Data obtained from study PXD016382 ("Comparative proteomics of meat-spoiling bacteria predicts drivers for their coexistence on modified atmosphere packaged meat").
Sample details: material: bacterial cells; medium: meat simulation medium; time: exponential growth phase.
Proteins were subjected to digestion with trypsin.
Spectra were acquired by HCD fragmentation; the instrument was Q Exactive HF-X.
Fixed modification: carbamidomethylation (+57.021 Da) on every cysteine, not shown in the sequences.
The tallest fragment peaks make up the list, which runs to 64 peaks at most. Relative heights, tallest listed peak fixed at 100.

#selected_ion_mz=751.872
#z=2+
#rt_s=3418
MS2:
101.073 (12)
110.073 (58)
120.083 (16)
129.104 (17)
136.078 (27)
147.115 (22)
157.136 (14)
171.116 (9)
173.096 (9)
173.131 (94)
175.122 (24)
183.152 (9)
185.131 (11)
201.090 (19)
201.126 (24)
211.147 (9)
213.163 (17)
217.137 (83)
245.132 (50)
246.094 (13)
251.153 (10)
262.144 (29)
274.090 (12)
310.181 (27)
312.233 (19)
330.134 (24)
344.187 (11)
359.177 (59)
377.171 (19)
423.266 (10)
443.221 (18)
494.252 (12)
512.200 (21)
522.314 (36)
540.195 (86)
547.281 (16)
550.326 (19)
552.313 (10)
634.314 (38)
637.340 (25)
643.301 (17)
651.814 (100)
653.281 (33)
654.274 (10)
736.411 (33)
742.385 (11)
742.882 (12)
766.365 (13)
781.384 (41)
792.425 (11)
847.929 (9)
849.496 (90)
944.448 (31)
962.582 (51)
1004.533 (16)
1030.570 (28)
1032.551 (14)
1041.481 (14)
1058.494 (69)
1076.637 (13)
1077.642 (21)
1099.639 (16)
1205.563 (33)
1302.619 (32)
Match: SLPFNYFSGIDDK (firm, 99%)
PTMs: none
Molecular formula: C70H99N15O22
Calculated monoisotopic mass: 1501.7089 Da
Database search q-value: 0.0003
Protein match: Aspartate aminotransferase (mtnE, A0A1D2LZ78)
Taxon: Brochothrix thermosphacta
Measured neutral mass: 1501.729 Da
Residues the ladder does not order: S1-L2, G9-I10
Matched peaks: [(651.814, "y11(2+)"), (173.131, "a2"), (1058.494, "y9"), (359.177, "internal PFN"), (781.384, "y7"), (634.314, "y6"), (1205.563, "y10"), (1302.619, "y11"), (944.448, "y8"), (262.144, "y2"), (136.078, "imm(Y)"), (201.126, "b2"), (147.115, "y1"), (377.171, "y3"), (643.301, "y11-NH3(2+)"), (129.104, "y1-H2O"), (120.083, "imm(F)"), (547.281, "y5")]